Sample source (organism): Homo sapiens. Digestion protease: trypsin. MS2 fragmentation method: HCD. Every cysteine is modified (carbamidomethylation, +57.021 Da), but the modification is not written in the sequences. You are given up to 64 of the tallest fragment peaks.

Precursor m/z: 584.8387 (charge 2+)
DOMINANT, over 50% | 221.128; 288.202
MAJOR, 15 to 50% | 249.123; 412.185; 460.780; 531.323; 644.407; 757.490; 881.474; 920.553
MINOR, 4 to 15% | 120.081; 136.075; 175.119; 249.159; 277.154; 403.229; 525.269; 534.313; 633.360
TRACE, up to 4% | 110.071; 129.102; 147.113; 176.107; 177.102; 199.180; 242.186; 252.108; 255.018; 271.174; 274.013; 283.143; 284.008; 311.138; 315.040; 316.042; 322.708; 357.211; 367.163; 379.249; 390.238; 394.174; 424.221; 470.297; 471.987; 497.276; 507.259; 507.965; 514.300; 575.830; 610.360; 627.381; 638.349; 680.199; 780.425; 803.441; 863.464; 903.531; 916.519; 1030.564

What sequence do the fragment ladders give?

Precursor m/z = 584.8387, charge = 2+, neutral mass = 1167.663 Da.

From a start of water plus a proton (19.018), the y ions read from the C-terminal end:
y1 175.119: +156.101 = R
y2 288.202: +113.083 = L/I
y3 403.229: +115.027 = D
y4 531.323: +128.094 = K
y5 644.407: +113.084 = L/I
y6 757.490: +113.083 = L/I
y7 920.553: +163.063 = Y
From the final y ion to the whole peptide (MH+): 248.12 = a gap that fits F + T (order open)

b series, N-terminal residue first, counted from a proton (1.007):
b2 249.123: +248.116 = a gap that fits F + T (order open)
b3 412.185: +163.062 = Y
b4 525.269: +113.084 = L/I
b5 638.349: +113.080 = L/I
b7 881.474: +243.125 = a gap that fits D + K, or R + S (order open)
Step from the last b ion to MH+ less water: 269.19 = a gap that fits L/I + R (order open)

Result: <gap 248.116>YLLKDLR, incomplete where a mass is shown. L = Leu or Ile.

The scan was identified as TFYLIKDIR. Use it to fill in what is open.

248.116 = TF (calculated 248.116)
Whole peptide: calculated 1167.665 Da, measured 1167.663.

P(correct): 0.99
Explained peaks: 120.081 (imm. F) | 136.075 (imm. Y) | 175.119 (y1) | 221.128 (a2) | 242.186 (internal IK) | 249.123 (b2) | 249.159 (internal YL-CO) | 271.174 (y2-NH3) | 277.154 (internal YL) | 283.143 (internal FY-CO) | 288.202 (y2) | 311.138 (internal FY) | 322.708 (y5(2+)) | 357.211 (internal IKD) | 379.249 (y6(2+)) | 390.238 (internal YLI) | 394.174 (b3-H2O) | 403.229 (y3) | 412.185 (b3) | 424.221 (internal FYL) | 460.780 (y7(2+)) | 470.297 (internal LIKD) | 497.276 (a4) | 507.259 (b4-H2O) | 514.300 (y4-NH3) | 525.269 (b4) | 531.323 (y4) | 534.313 (y8(2+)) | 575.830 (prec-H2O(2+)) | 610.360 (a5) | 627.381 (y5-NH3) | 638.349 (b5) | 644.407 (y5) | 757.490 (y6) | 863.464 (b7-H2O) | 881.474 (b7) | 903.531 (y7-NH3) | 920.553 (y7)